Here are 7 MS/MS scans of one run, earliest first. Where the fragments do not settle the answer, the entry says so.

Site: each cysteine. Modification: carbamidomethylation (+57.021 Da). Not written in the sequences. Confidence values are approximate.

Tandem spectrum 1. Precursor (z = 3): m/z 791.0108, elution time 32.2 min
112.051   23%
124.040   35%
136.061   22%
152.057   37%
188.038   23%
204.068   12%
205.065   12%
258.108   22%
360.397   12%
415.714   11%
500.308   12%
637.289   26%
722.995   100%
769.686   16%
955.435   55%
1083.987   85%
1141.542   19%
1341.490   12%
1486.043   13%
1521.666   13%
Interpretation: no peptide assigned
Precursor neutral mass: 2370.011 Da

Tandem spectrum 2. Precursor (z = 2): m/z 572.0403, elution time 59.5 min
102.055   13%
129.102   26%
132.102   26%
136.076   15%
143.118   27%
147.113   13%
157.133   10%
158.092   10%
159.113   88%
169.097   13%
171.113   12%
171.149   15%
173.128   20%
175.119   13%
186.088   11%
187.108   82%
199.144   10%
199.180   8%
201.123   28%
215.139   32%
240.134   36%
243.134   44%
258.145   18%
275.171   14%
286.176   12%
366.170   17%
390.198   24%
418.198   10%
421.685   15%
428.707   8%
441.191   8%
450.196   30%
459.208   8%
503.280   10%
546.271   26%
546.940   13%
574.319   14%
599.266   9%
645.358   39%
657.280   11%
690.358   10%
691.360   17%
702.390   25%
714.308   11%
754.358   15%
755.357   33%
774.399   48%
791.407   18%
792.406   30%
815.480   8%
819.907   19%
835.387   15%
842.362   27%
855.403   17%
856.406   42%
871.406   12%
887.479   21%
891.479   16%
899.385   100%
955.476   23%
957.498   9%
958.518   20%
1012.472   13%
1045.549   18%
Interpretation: no confident match
Precursor neutral mass: 1142.066 Da
Several fragments fit a peptide of similar m/z: VAHAMM(ox)GQGII, 2+, precursor 572.29. Ions: y1 (132.102), b2 (171.113), b6 (657.280), b7 (714.308), b8 (842.362), b9 (899.385), b10 (1012.472)

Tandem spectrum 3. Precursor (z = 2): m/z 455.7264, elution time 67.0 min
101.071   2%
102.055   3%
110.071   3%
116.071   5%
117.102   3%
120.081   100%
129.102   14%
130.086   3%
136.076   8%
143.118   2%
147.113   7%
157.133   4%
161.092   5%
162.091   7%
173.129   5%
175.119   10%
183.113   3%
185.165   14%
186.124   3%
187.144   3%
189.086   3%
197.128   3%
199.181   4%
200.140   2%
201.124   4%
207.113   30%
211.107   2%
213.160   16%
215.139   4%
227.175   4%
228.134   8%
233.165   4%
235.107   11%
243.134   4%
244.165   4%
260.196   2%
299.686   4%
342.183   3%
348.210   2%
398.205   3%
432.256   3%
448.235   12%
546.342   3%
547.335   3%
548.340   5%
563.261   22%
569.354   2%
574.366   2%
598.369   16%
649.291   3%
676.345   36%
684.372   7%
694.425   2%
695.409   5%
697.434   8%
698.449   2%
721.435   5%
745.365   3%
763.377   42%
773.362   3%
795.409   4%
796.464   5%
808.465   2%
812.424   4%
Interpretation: FSLDCLR [85%]
Precursor neutral mass: 909.438 Da
Residues whose order the peaks leave open: C5-L6
Annotation: y1 (175.119), y3 (448.235), y4 (563.261), y5 (676.345), y6 (763.377), b2 (235.107), y6-H2O (745.365), a2 (207.113), int. SL-CO (173.129), int. SL-H2O (183.113), int. SL (201.124), immonium F (120.081)

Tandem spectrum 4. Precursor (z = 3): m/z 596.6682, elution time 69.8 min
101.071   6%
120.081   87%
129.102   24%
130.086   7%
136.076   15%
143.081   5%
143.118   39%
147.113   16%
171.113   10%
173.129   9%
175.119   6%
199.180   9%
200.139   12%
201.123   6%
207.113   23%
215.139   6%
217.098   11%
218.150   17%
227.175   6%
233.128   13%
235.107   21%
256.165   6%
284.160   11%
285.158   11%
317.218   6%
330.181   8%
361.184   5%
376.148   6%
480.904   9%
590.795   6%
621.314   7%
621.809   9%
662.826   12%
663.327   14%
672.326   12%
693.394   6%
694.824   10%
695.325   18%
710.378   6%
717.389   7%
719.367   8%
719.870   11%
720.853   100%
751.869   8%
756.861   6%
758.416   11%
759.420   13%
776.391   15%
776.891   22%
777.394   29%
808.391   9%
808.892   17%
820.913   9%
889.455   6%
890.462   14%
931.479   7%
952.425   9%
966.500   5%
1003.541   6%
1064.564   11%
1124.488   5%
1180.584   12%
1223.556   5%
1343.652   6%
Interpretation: none found
Precursor neutral mass: 1786.983 Da

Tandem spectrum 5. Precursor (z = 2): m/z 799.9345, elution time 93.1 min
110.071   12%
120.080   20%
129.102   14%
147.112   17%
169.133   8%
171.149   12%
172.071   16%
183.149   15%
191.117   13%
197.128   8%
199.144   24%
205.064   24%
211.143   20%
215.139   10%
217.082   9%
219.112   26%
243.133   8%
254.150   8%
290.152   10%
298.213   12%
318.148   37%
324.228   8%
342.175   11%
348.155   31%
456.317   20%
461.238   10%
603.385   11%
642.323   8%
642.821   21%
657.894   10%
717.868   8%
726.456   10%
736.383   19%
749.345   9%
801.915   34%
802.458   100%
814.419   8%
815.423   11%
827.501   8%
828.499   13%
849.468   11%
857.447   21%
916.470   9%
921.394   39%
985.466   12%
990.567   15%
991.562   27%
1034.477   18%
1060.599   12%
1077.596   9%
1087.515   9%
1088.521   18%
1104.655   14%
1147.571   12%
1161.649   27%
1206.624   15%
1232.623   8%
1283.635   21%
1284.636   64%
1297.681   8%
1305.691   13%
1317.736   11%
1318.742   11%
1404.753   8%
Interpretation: no confident match
Precursor neutral mass: 1597.854 Da

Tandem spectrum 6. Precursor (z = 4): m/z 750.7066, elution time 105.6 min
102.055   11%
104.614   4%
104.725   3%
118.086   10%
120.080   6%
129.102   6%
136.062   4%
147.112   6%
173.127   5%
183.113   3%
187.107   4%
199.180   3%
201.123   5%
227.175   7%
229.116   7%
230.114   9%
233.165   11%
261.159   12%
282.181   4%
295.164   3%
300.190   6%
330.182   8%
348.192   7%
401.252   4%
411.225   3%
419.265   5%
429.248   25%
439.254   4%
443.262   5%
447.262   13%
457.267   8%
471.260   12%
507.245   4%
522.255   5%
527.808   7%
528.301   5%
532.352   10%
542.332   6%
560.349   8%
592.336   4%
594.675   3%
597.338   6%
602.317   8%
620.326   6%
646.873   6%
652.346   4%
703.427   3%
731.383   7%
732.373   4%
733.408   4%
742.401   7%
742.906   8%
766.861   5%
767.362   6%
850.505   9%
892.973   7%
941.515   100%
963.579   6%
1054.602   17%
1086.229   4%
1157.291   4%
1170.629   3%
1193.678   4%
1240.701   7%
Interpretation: unknown
Precursor neutral mass: 2998.797 Da
Several fragments fit a peptide of similar m/z: FLSVLPLGGNNITR, 2+, precursor 750.93. Ions: b2 (261.159), b3 (348.192), b4 (447.262), b5 (560.349), y7 (731.383), y9 (941.515), y10 (1054.602), y12 (1240.701)

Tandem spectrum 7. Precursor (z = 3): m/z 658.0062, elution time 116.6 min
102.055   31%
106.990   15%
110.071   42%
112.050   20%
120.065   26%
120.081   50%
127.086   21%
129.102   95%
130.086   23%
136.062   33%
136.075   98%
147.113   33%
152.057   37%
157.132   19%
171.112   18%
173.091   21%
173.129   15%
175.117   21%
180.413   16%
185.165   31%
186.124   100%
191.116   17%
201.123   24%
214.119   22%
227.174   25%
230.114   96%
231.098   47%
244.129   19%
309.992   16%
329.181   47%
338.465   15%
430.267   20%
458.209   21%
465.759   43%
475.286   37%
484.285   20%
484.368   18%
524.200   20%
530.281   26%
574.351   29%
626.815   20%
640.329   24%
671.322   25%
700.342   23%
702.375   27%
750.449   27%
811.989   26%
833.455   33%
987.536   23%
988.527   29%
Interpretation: unidentified
Precursor neutral mass: 1970.997 Da

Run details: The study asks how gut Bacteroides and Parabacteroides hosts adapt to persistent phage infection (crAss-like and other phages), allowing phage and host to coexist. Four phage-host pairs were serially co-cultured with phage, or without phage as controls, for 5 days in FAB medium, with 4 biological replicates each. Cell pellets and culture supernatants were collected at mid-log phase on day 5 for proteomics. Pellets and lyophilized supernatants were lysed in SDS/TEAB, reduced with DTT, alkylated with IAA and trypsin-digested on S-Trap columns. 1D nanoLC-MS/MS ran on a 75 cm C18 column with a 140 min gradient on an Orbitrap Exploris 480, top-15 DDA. The digestion used trypsin. The spectra come from Orbitrap Exploris 480, and fragmentation was by HCD.